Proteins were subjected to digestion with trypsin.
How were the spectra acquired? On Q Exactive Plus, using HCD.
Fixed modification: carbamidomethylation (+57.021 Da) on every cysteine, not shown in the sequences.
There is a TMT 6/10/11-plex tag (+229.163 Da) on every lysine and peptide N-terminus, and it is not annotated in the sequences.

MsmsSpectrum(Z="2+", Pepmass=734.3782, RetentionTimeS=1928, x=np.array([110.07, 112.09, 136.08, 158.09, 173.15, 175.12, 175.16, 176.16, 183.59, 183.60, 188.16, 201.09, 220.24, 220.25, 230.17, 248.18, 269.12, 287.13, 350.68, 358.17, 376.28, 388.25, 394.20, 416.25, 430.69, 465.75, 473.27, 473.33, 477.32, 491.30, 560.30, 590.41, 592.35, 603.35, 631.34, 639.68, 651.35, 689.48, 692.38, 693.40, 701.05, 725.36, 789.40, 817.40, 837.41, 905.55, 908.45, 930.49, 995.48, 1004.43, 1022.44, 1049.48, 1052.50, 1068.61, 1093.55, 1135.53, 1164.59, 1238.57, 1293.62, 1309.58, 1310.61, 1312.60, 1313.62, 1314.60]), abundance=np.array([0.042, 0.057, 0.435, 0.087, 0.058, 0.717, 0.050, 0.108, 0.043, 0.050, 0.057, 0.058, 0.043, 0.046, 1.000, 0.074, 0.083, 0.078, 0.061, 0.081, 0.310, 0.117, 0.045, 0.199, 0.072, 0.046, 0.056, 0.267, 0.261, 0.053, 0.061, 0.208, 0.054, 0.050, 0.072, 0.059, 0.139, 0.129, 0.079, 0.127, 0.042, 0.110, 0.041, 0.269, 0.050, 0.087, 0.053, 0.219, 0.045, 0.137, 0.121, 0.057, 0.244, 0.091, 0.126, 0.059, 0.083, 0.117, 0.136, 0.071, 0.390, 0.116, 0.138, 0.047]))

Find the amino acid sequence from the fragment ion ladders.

From precursor m/z 734.3782 and charge 2+, the neutral mass comes to 1466.742 Da.

y series | from C-terminus | start H2O + H+ (19.018):
y1 175.12: +156.10 = R
y? 651.35: +476.23 = a gap of unknown composition
y? 837.41: +186.06 = possibly W, or A + D, or E + G
y? 908.45: +71.04 = A
y? 995.48: +87.03 = S
y? 1052.50: +57.02 = G
Step from the last y ion to MH+: 415.25 = W with the terminal +229.16

From the N-terminus, the b series, with one proton (1.007) as its origin:
b1 416.25: +415.24 = W with the terminal +229.16
b2 473.27: +57.02 = G
b3 560.30: +87.03 = S
b4 631.34: +71.04 = A
b? 817.40: +186.06 = possibly W, or A + D, or E + G
b? 930.49: +113.09 = L/I
b? 1093.55: +163.06 = Y
b? 1164.59: +71.04 = A
b? 1293.62: +129.03 = E
Delta (MH+ - H2O - last b): 156.12 = R

These steps get as far as WGSA<186.06>LYAER, leaving the gaps open. Leu and Ile weigh the same, so both are written L.

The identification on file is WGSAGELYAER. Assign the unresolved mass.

186.06 = GE (calculated 186.064)
Calculated mass 1466.736 Da; observed 1466.742 Da.

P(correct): 99%
Fragment ions: immonium R-NH3 (112.09), immonium Y (136.08), y1-NH3 (158.09), y1 (175.12), tag ion (230.17), y2-NH3 (287.13), y3-NH3 (358.17), a1 (388.25), b1 (416.25), b2 (473.27), b3 (560.30), b4 (631.34), y5 (651.35), prec-H2O++ (725.36), a6 (789.40), b6 (817.40), y7 (837.41), y8 (908.45), b7 (930.49), y9 (995.48), y10 (1052.50), b8 (1093.55), b9 (1164.59), b10 (1293.62)